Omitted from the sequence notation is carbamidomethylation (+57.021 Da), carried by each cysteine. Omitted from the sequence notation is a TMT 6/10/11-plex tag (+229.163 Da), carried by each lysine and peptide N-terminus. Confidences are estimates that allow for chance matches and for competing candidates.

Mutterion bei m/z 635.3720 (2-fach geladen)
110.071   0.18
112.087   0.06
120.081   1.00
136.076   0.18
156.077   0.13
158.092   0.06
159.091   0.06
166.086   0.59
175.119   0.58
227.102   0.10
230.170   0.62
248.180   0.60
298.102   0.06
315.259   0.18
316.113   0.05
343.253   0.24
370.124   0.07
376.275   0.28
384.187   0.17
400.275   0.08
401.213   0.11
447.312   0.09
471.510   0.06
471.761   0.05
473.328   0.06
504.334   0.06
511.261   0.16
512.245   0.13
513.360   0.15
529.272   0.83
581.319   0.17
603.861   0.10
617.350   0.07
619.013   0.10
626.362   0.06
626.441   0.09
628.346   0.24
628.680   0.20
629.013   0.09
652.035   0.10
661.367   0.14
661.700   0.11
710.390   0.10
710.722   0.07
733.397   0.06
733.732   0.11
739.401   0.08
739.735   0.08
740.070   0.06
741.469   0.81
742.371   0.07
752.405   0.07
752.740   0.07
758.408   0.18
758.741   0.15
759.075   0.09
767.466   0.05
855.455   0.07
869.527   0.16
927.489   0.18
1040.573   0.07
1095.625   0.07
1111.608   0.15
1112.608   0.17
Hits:
1) IGLLDQPER - 0.99
Modifications: only the fixed ones | Explained intensity: 42% | Bond coverage: 7 of 8 | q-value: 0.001 | Precursor neutral mass: 1268.729 Da | Specificity: one end was not made by the enzyme
Annotation: 529.272 y4+, 741.469 b5+, 230.170 whole tag, 175.119 y1+, 343.253 b1+, 927.489 y8+, 315.259 a1+, 384.187 y3-NH3+, 869.527 b6+, 511.261 y4-H2O+, 513.360 b3+, 512.245 y4-NH3+, 401.213 y3+, 626.441 b4+, 400.275 b2+, 1095.625 b8+, 158.092 y1-NH3+, 112.087 imm(R-NH3), 626.362 precursor-H2O++

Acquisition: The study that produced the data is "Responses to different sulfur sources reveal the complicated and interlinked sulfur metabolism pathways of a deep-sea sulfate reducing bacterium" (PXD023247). This one is from Oceanidesulfovibrio marinus. The sample: run type: fraction series; strain: CS1; material: cells. The proteins underwent trypsin digestion. Fragmentation was carried out by HCD, with Q Exactive Plus as the instrument.